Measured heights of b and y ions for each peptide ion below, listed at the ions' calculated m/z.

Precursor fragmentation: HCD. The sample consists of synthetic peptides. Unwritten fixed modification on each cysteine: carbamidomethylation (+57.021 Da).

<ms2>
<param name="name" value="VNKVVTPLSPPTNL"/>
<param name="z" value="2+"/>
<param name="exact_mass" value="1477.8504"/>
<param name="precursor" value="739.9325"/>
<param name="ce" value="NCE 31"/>
<Mz>214.1186 246.1448 342.2136 441.2820 444.2453 540.3504 541.2980 628.3301 641.3981 738.4509 838.4669 851.5349 938.5670 1233.7201</Mz>
<intensity>0.02 0.05 0.06 0.15 0.10 0.13 1.00 0.11 0.16 0.02 0.18 0.04 0.14 0.01</intensity>
<label>"b2" "y2" "b3" "b4" "y4" "b5" "y5" "y6" "b6" "b7" "y8" "b8" "b9" "b12"</label>
</ms2>

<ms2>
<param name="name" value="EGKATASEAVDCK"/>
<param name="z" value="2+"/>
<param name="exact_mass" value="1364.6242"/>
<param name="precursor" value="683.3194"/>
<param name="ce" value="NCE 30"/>
<Mz>147.1128 307.1435 315.1663 386.2034 422.1704 487.2511 521.2388 558.2882 590.2874 592.2759 618.7981 645.3203 721.3185 774.3629 808.3505 845.4000 879.3876 944.4683 980.4354 1051.4724 1059.4952 1219.5260</Mz>
<intensity>0.11 1.00 0.13 0.39 0.37 0.12 0.16 0.11 0.31 0.23 0.19 0.04 0.17 0.04 0.43 0.05 0.46 0.06 0.76 0.76 0.25 0.05</intensity>
<label>"y1" "y2" "b3" "b4" "y3" "b5" "y4" "b6" "y11++" "y5" "y12++" "b7" "y6" "b8" "y7" "b9" "y8" "b10" "y9" "y10" "b11" "b12"</label>
</ms2>

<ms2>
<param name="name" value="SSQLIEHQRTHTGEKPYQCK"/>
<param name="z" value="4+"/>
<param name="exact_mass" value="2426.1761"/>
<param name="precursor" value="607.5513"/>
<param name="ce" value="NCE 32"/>
<Mz>147.1128 175.0713 303.1299 307.1435 348.1627 416.2140 555.7661 590.6215 598.2654 633.6357 659.3365 671.3304 695.3181 709.0251 751.7113 780.7220 802.8924 816.8992 885.4286 949.9500 1006.4919 1009.4772</Mz>
<intensity>0.13 0.20 0.15 0.13 0.23 0.13 0.08 0.25 0.28 0.32 0.08 0.85 0.43 1.00 0.33 0.07 0.07 0.12 0.13 0.13 0.08 0.05</intensity>
<label>"y1" "b2" "b3" "y2" "y5++" "b4" "y9++" "y14+++" "y4" "y15+++" "b11++" "y16+++" "y5" "y17+++" "y18+++" "y19+++" "b14++" "y13++" "y14++" "y15++" "y16++" "y8"</label>
</ms2>

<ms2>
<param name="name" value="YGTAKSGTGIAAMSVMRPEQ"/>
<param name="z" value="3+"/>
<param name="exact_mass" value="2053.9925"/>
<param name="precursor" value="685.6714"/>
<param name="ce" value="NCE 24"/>
<Mz>147.0764 221.0921 276.1190 322.1397 373.1718 468.7429 489.2308 504.2614 521.2719 524.7493 529.2729 539.7800 560.2679 605.3002 608.3038 648.8163 660.3134 759.3818 823.3945 841.9213 846.4138 936.4785 946.4719 954.9689 977.4543 1007.5156 1048.4915 1078.5527 1119.5286 1209.5933</Mz>
<intensity>0.27 0.03 0.02 0.02 0.33 0.14 0.10 0.45 0.05 0.02 0.34 0.40 0.02 0.12 0.02 0.12 1.00 0.40 0.14 0.60 0.86 0.19 0.03 0.11 0.33 0.15 0.17 0.26 0.07 0.04</intensity>
<label>"y1" "b2" "y2" "b3" "y3" "b10++" "y8++" "b11++" "b5" "y9++" "y4" "b12++" "y10++" "b13++" "b6" "b14++" "y5" "y6" "b9" "b17++" "y7" "b10" "y19++" "b19++" "y8" "b11" "y9" "b12" "y10" "b13"</label>
</ms2>

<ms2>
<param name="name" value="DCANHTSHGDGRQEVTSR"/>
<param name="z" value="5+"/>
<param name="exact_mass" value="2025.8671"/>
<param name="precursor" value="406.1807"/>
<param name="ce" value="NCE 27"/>
<Mz>175.1190 262.1510 276.0649 363.1987 414.5376 443.5482 466.7491 477.2308 522.9171 524.2625 552.7733 560.9314 621.3027 664.8187 715.3426</Mz>
<intensity>0.11 0.23 0.07 0.61 0.39 0.16 0.57 0.38 0.29 0.13 1.00 0.14 0.10 0.23 0.13</intensity>
<label>"y1" "y2" "b2" "y3" "y11+++" "y12+++" "y8++" "y13+++" "y14+++" "y9++" "y10++" "y15+++" "y11++" "y12++" "y13++"</label>
</ms2>

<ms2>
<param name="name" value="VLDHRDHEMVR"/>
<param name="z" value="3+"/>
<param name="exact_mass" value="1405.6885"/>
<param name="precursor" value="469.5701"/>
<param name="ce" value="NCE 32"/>
<Mz>175.1190 213.1598 233.1264 336.1683 368.6905 405.2278 437.2199 471.7323 534.2704 540.2618 567.2615 597.7753 654.3173 671.3293 786.3563</Mz>
<intensity>0.14 0.05 0.04 0.03 0.02 0.07 0.04 0.04 0.08 1.00 0.04 0.52 0.40 0.10 0.04</intensity>
<label>"y1" "b2" "b4++" "y5++" "b6++" "y3" "b7++" "y7++" "y4" "y8++" "b9++" "y9++" "y10++" "y5" "y6"</label>
</ms2>

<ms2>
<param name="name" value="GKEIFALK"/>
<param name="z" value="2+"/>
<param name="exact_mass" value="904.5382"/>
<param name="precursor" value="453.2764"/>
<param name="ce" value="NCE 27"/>
<Mz>147.1128 186.1237 260.1969 315.1663 331.2340 424.7657 428.2504 478.3024 575.3188 591.3865 646.3559 720.4291 759.4399</Mz>
<intensity>0.19 0.38 0.09 0.12 0.09 0.09 0.06 0.17 0.03 0.28 0.11 1.00 0.10</intensity>
<label>"y1" "b2" "y2" "b3" "y3" "y7++" "b4" "y4" "b5" "y5" "b6" "y6" "b7"</label>
</ms2>

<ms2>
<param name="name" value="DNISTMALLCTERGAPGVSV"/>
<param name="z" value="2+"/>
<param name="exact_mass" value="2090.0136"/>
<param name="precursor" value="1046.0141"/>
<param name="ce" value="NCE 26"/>
<Mz>205.1183 230.0771 304.1867 343.1612 430.1932 458.2609 529.2980 531.2409 586.3195 662.2814 733.3185 742.4206 781.8687 817.3873 846.4026 871.4632 894.4244 943.9586 959.4866 972.5109 987.4746 1119.5173 1132.5415 1245.6256 1358.7097 1429.7468 1505.7086 1633.7672</Mz>
<intensity>0.03 0.11 0.02 0.07 0.03 1.00 0.02 0.01 0.01 0.02 0.09 0.04 0.02 0.02 0.09 0.04 0.03 0.06 0.05 0.09 0.01 0.01 0.21 0.15 0.07 0.04 0.02 0.06</intensity>
<label>"y2" "b2" "y3" "b3" "b4" "y5" "y6" "b5" "y7" "b6" "b7" "y8" "b14++" "b15++" "b8" "y9" "b17++" "b18++" "b9" "y10" "b19++" "b10" "y11" "y12" "y13" "y14" "b13" "b15"</label>
</ms2>

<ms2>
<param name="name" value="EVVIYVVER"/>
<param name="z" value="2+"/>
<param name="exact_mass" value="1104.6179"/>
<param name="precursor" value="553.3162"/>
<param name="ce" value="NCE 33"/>
<Mz>175.1190 229.1183 304.1616 328.1867 403.2299 502.2984 665.3617 778.4457 877.5142 976.5826</Mz>
<intensity>0.14 0.37 0.04 0.16 0.15 0.29 1.00 0.60 0.55 0.01</intensity>
<label>"y1" "b2" "y2" "b3" "y3" "y4" "y5" "y6" "y7" "y8"</label>
</ms2>

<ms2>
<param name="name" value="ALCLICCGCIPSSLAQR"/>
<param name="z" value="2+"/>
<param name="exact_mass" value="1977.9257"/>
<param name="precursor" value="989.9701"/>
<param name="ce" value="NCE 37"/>
<Mz>175.1190 185.1284 303.1775 345.1591 374.2146 458.2432 487.2987 574.3307 661.3628 758.4155 871.4996 1031.5303 1088.5518 1248.5824 1408.6130 1521.6970 1634.7811</Mz>
<intensity>0.31 0.14 0.05 0.82 0.12 0.23 0.04 0.05 0.04 1.00 0.17 0.13 0.30 0.36 0.60 0.23 0.05</intensity>
<label>"y1" "b2" "y2" "b3" "y3" "b4" "y4" "y5" "y6" "y7" "y8" "y9" "y10" "y11" "y12" "y13" "y14"</label>
</ms2>